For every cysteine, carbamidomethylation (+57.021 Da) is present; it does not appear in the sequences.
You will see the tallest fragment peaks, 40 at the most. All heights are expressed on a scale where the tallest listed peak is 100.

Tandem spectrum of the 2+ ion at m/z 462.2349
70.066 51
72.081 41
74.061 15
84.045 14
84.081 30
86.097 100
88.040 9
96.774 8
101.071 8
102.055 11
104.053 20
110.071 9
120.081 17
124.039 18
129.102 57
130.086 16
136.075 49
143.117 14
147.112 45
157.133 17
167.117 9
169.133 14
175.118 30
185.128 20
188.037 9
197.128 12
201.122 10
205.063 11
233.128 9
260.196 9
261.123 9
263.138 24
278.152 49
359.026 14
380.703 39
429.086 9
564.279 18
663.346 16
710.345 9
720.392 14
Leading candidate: YPVAMASGK
Confidence in the match: secure, 98%
Alternative assignments: n/a
Modified residues: none
Precursor error: -3.2 ppm
Explained intensity: 45%
Cleavages seen: 4 of 8
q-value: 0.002
Precursor neutral mass: 922.455 Da
Stretches of unproven order: A4-G8
Fragment matches: {"y1": 147.11, "y6": 564.28, "y7": 663.35, "y8(2+)": 380.70, "b2": 261.12, "y1-18": 129.10, "y1-17": 130.09, "a2": 233.13, "Imm-P": 70.07, "Imm-V": 72.08, "Imm-K-17": 84.08, "Imm-M": 104.05, "Imm-Y": 136.08}

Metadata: Sample conditions: organism: Synechococcus; treatment: cyanophage infection. Peptides were generated by digestion with trypsin. Fragmentation: HCD; instrument: Q Exactive.